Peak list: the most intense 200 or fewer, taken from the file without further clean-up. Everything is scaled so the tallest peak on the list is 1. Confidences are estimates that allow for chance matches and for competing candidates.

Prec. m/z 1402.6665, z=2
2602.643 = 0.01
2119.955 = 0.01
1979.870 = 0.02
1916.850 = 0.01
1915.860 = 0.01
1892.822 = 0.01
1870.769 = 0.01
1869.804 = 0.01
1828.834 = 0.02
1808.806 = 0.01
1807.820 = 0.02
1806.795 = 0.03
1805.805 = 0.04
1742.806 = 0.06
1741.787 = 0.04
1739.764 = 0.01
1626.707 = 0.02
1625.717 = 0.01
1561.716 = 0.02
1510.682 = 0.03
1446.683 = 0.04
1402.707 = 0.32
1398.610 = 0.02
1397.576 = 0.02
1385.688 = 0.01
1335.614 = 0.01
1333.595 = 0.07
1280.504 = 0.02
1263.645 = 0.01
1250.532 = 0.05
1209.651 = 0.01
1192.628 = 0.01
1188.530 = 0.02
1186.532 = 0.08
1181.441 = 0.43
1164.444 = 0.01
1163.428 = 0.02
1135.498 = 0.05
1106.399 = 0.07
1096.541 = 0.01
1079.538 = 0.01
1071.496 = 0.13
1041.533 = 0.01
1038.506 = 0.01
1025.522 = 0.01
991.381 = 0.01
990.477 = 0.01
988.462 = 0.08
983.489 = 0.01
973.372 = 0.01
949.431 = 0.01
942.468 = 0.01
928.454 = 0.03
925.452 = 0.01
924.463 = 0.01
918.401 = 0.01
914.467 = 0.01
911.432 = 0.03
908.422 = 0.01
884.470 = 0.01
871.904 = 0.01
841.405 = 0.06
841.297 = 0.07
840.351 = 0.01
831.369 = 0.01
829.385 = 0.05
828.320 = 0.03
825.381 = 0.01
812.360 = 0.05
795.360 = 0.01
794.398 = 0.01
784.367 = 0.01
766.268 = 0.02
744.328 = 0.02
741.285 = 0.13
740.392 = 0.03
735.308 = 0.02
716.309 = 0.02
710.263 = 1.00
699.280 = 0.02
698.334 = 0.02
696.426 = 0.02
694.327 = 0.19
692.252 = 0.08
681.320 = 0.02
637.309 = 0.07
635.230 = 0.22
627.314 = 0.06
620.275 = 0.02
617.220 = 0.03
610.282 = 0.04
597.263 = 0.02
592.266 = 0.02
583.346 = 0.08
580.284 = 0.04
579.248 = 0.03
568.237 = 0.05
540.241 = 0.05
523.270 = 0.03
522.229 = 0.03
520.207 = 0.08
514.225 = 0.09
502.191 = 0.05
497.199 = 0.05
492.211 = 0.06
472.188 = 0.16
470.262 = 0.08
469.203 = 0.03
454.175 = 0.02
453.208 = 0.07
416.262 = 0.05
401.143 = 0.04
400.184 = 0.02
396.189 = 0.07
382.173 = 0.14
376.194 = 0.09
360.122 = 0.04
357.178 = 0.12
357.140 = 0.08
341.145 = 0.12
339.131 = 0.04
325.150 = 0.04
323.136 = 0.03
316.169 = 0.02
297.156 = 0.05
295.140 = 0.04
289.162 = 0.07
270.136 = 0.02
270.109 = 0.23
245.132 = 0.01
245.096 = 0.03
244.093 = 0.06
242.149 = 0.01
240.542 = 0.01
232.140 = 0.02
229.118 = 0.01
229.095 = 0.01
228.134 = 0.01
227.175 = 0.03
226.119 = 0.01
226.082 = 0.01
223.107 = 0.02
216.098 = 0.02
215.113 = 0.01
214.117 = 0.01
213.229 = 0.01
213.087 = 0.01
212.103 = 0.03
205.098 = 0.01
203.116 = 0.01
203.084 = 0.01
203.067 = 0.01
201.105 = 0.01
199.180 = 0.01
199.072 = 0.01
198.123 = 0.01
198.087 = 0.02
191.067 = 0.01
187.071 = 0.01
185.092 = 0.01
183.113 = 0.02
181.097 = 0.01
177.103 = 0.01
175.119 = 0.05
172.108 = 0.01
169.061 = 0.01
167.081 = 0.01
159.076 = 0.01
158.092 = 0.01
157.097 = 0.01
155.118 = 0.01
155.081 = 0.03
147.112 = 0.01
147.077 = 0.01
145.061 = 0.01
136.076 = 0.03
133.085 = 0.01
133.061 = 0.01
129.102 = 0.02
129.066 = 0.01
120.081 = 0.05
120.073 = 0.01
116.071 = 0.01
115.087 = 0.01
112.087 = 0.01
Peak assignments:
136.076	immonium Y
191.067	y2
212.103	internal PGG
226.082	internal GGE-H2O
229.118	b2
244.093	internal GGE
270.109	internal PGD
316.169	internal IAM
341.145	internal PGGE
357.140	internal PGDS
357.178	b3
470.262	b4
472.188	internal PGGEM
520.207	internal PGDSY
583.346	b5
635.230	internal PGDSYD
692.252	y7-H2O
696.426	b6
710.263	y7
841.297	y8
1163.428	y12-H2O
1181.441	y12
1280.504	y13
1805.805	y18-NH3
1806.795	y18-NH3+i
What it could be:
* LDQILLNGNNIAMLVPGGEMPGDSYDG at M+1 (likely, 75%)
* LDQILLN[Deamidated]GNNIAMLVPGGEMPGDSYDG (long shot, 10%)
The 1 Da shift has two readings: isotope or deamidation.
Species: Spodoptera frugiperda

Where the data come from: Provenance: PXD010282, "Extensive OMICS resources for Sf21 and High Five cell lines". The study covers Spodoptera frugiperda and Trichoplusia ni. Conditions of this sample: strain: Sf21; material: cells; extract: tryptic peptides, high pH reversed-phase prefractionated; method: MaxQuant Andromeda peak list, HCD FTMS. Proteins were cut into peptides with trypsin. Fragments with a clear isotope pattern were recalculated as singly charged ions.